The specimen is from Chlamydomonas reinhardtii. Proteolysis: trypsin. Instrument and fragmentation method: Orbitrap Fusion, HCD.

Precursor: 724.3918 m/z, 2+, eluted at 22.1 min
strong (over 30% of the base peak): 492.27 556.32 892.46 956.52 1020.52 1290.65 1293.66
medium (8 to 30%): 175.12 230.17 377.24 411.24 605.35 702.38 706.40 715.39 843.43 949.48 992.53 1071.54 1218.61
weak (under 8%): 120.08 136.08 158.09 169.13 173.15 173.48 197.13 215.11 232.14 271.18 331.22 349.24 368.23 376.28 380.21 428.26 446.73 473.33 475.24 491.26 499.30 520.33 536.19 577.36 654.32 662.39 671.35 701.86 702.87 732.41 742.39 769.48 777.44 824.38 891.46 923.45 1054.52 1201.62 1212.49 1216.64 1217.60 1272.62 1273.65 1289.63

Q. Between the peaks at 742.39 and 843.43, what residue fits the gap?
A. For a gap of 101.04, the match is threonine (T), with residue mass 101.05.

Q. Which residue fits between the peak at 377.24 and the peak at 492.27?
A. The gap equals 115.03 and corresponds to aspartate (D), which has a residue mass of 115.03.

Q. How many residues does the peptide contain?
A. It has 12 residues.

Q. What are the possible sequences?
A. [TMT6plex]-FDITADGAPVGR
Match probability: 99%
Other candidates: none close

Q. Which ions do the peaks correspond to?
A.
120.08  immonium F
158.09  y(1)-NH3
169.13  int(PV-CO)
175.12  y(1)
197.13  int(PV)
215.11  y(2)-NH3
230.17  cleaved tag
232.14  y(2)
349.24  a(1)
377.24  b(1)
411.24  y(4)-NH3
428.26  y(4)
492.27  b(2)
499.30  y(5)
556.32  y(6)
577.36  a(3)
605.35  b(3)
654.32  y(7)-NH3
671.35  y(7)
706.40  b(4)
715.39  p-H2O^2
742.39  y(8)
777.44  b(5)
843.43  y(9)
892.46  b(6)
949.48  b(7)
956.52  y(10)
992.53  a(8)
1020.52  b(8)
1054.52  y(11)-NH3
1071.54  y(11)
1216.64  b(10)

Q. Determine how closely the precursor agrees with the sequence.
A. The m/z calculates to 724.3908, so the error is +1.4 ppm.

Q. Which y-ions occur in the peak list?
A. y1, y2, y4, y5, y6, y7, y8, y9, y10 and y11.

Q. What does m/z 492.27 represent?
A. m/z 492.27 is assigned as b(2), that is, the first 2 residues (FD), charge 1+.

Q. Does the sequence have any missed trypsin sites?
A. The peptide contains none.